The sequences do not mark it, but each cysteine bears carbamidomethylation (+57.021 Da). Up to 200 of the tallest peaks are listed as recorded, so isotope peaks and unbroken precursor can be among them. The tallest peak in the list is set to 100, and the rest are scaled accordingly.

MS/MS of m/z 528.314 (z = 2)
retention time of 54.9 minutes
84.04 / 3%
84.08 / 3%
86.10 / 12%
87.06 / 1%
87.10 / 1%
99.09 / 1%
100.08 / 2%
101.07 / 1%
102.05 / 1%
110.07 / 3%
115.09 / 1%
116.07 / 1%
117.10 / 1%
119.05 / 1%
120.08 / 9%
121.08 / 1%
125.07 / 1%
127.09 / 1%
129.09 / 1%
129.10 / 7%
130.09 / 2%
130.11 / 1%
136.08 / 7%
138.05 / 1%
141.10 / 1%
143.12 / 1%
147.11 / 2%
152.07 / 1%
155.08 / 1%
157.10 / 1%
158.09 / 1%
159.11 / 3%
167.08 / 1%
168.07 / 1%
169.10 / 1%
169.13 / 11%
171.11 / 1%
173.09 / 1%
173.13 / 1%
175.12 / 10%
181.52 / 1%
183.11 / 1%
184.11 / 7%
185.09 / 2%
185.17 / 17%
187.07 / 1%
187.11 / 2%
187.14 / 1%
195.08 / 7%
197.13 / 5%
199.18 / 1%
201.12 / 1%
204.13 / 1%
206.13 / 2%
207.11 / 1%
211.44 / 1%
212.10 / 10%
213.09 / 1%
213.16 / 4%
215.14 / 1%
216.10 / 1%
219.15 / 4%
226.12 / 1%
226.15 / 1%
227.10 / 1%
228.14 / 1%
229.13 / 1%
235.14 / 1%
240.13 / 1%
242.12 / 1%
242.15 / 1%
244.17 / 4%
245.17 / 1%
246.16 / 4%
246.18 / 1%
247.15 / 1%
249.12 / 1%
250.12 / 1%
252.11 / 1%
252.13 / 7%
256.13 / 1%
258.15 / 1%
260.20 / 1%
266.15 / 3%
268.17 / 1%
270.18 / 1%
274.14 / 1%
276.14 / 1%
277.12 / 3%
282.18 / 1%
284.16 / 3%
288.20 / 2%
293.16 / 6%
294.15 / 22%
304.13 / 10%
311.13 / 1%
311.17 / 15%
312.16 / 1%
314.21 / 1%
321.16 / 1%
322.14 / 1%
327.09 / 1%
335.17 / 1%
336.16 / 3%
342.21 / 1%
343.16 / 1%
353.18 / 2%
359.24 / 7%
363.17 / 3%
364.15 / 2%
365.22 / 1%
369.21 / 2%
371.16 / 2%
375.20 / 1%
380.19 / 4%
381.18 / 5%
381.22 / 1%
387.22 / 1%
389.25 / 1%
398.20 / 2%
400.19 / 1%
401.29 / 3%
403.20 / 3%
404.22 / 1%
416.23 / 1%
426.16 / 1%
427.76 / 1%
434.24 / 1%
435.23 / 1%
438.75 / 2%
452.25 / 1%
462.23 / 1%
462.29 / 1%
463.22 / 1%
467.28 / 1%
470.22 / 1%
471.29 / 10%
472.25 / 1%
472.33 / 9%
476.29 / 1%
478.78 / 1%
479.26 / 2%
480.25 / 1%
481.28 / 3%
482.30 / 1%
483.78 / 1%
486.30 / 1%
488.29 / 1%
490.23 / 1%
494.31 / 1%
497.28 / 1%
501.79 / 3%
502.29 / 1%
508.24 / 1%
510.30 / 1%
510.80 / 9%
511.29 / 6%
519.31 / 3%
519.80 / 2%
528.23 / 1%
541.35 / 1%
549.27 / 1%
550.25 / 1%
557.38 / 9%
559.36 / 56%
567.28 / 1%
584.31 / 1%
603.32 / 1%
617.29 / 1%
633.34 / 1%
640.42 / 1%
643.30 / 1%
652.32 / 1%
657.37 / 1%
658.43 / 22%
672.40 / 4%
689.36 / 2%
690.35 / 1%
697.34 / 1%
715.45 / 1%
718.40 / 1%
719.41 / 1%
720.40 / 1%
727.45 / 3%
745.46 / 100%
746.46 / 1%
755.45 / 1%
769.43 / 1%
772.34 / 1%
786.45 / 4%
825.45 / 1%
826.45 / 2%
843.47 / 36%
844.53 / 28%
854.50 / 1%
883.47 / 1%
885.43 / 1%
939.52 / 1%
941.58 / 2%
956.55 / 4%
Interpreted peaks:
- 175.12: y1 +R
- 246.16: y2 +A
- 359.24: y3 +I
- 472.33: y4 +L
- 559.36: y5 +S
- 658.43: y6 +V
- 745.46: y7 +S
- 844.53: y8 +V
- 941.58: y9 +P
- 471.29: y9++
- 212.10: b2 +NP
- 311.17: b3 +V
- 398.20: b4 +S
- 584.31: b6 +VS
- 158.09: y1-NH3
- 229.13: y2-NH3
- 342.21: y3-NH3
- 541.35: y5-H2O
- 640.42: y6-H2O
- 727.45: y7-H2O
- 462.29: y9-H2O++
- 195.08: b2-NH3
- 293.16: b3-H2O
- 294.15: b3-NH3
- 380.19: b4-H2O
- 381.18: b4-NH3
- 479.26: b5-H2O
- 480.25: b5-NH3
- 567.28: b6-NH3
- 87.06: a1
- 184.11: a2
- 519.31: prec-H2O++
- 519.80: prec-NH3++
- 159.11: internal-VS-CO
- 169.10: internal-VS-H2O
- 169.13: internal-PV-CO
- 173.13: internal-SL-CO
- 183.11: internal-SL-H2O
- 187.11: internal-VS
- 197.13: internal-PV
- 201.12: internal-SL
- 256.13: internal-SVS-H2O
- 266.15: internal-PVS-H2O
- 274.14: internal-SVS
- 284.16: internal-PVS
- 314.21: internal-SLI
- 387.22: internal-SVSL
- 86.10: L/I immonium
- 87.10: L/I immonium 13C
- 746.46: y7 13C
Ranking:
1. NPVSVSLIAR | near certain
Modifications: none
Formula: C46H82N14O14
Explained intensity: 58%
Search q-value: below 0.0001
Order not fixed by the main ion series: none

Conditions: This one is from Lathyrus oleraceus. Conditions of this sample: material: chloroplast membrane fraction; extract: sucrose gradient membrane fraction, in-gel tryptic digest. The peptides result from digestion with trypsin. What were the spectra measured on? Orbitrap Eclipse.